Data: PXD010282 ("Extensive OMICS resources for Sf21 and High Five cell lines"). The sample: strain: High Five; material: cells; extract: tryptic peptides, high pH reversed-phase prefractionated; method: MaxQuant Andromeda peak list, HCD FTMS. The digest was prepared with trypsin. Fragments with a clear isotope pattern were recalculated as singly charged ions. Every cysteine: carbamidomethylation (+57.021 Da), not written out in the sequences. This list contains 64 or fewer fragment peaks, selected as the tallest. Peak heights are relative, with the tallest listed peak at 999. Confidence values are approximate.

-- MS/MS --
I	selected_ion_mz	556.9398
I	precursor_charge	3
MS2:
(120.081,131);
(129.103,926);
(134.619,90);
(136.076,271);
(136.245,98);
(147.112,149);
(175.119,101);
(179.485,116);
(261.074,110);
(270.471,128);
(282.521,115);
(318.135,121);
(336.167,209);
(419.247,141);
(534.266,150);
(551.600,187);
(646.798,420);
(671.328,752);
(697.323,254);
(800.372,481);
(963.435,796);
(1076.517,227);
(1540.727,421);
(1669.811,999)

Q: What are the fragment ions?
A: 175.119 y1 | 419.247 y3 | 534.266 y4 | 671.328 y5 | 336.167 y5 2+ | 800.372 y6 | 963.435 y7 | 1076.517 y8 | 646.798 y10 2+ | 697.323 y11 2+ | 120.081 imm F | 136.076 imm Y

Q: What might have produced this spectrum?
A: KFTSELYEHDLMR
P(correct): 99%

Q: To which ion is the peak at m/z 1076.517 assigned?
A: It is y8 at m/z 1076.517: the last 8 residues (LYEHDLMR), charge 1+.

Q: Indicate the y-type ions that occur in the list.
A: y1, y3, y4, y5, y6, y7, y8, y10 and y11.

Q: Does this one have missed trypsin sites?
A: Missed cleavages: 1; C-terminal to K1.

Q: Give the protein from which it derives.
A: 2-(3-amino-3-carboxypropyl)histidine synthase subunit 1 (LOC113496384, A0A7E5VSQ6, Trichoplusia ni), residues 257 to 269; the same sequence is also encoded elsewhere (other genes: 1).